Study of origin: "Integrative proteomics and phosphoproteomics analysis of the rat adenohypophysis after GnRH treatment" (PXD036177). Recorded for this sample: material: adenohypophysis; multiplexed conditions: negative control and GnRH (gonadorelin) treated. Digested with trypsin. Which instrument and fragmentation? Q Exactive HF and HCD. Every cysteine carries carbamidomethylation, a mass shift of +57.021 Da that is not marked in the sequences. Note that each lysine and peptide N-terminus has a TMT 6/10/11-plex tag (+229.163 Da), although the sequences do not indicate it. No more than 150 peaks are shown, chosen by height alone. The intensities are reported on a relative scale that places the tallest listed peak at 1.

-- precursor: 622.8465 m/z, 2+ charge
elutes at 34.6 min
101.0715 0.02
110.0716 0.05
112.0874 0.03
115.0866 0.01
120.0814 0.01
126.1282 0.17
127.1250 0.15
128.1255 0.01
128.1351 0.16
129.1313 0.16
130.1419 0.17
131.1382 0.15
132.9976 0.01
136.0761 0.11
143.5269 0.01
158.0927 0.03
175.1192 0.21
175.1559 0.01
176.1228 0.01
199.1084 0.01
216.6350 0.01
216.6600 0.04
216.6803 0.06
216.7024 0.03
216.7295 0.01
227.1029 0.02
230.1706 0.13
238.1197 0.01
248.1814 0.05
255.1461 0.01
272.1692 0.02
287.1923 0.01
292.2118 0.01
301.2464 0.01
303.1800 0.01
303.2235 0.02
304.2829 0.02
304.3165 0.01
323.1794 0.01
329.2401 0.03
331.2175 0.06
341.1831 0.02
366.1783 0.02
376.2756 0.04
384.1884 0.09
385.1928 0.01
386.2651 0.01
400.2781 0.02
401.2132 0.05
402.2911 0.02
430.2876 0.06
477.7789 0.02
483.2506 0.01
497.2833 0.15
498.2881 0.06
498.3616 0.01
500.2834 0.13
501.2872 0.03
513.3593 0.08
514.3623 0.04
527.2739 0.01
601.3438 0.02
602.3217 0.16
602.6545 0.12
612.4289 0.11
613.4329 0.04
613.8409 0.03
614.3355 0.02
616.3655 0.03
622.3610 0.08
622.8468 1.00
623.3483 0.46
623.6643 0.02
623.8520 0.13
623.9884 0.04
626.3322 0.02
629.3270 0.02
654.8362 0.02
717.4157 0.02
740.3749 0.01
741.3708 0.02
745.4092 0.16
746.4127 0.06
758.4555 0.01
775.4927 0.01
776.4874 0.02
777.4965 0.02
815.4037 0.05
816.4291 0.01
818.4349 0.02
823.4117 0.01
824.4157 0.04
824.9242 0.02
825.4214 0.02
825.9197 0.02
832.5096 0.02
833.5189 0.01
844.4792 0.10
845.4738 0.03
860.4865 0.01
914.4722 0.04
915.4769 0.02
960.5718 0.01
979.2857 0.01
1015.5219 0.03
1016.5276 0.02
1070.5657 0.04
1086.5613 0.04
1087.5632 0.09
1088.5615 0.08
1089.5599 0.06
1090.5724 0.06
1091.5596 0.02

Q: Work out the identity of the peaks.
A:
- imm. R-17, 112.09
- tag reporter, 126.13
- tag reporter, 127.13
- tag reporter, 128.13
- tag reporter, 128.14
- tag reporter, 129.13
- tag reporter, 130.14
- tag reporter, 131.14
- y1-17, 158.09
- y1, 175.12
- y1 isotope, 176.12
- intact tag, 230.17
- a1, 303.22
- b1, 331.22
- y3-17, 384.19
- y3-17 isotope, 385.19
- y3, 401.21
- a2, 402.29
- b2, 430.29
- y4-17, 483.25
- y4, 500.28
- y4 isotope, 501.29
- prec-18^2+, 613.84
- b3, 616.37
- prec^2+, 622.85
- prec^2+ isotope, 623.35
- prec^2+ 2nd isotope, 623.85
- y5, 629.33
- a4, 717.42
- b4, 745.41
- b4 isotope, 746.41
- y6, 815.40
- b5, 844.48
- y7, 914.47
- y7 isotope, 915.48
- b7, 1070.57

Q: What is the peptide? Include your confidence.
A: TVWEVPER 99%

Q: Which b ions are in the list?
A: b1, b2, b3, b4, b5 and b7.

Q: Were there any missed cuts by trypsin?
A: No missed sites.

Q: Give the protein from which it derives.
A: Mitogen-activated protein kinase 14 (Mapk14, P70618), residues 16 to 23.

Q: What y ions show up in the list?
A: y1, y3, y4, y5, y6 and y7.